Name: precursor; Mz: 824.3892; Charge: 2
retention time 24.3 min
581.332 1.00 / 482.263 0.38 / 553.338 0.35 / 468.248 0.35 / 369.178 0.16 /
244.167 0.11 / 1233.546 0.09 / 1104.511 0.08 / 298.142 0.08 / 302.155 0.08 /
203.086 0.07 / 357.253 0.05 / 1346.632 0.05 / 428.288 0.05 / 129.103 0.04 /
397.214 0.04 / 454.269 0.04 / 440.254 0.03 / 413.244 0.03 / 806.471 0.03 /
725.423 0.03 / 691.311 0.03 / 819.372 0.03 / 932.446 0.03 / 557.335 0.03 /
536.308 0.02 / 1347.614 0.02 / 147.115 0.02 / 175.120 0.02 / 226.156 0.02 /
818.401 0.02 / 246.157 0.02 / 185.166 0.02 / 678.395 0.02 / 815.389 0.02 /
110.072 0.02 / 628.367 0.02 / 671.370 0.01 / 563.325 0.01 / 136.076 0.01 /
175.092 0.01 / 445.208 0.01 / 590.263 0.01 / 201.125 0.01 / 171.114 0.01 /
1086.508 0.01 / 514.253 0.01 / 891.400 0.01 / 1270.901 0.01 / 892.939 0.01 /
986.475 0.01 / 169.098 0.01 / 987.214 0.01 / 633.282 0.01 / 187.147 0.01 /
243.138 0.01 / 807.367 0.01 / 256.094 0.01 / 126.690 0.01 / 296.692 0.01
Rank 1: MAVIEGDLQTDNDAR [90%]
Formula: C66H110N20O27S; Monoisotopic mass: 1646.7570 Da; Mass error: +4.2 ppm; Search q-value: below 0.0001; Neutral mass: 1646.764 Da; Order not shown by the fragments: M1-A2, G6-D7, D11-D13
Fragment annotation:
* 175.092 = a2
* 175.120 = y1
* 203.086 = b2
* 246.157 = y2
* 302.155 = b3
* 590.263 = y5
* 691.311 = y6
* 815.389 = precursor-18^2
* 819.372 = y7
* 932.446 = y8
* 1086.508 = y10-18
* 1104.511 = y10
* 1233.546 = y11
* 1346.632 = y12

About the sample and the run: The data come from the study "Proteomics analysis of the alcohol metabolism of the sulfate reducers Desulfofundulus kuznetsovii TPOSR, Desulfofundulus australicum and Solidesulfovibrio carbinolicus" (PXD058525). Sample conditions: material: cells; genotype: wild type; treatment: electron donor: methanol; dose: 20 mM; medium: sulfate basal medium with cobalt and vitamin B12; time: mid-exponential phase. The enzyme used for digestion was trypsin. The instrument in this experiment was Orbitrap Exploris 480; ions were fragmented by HCD.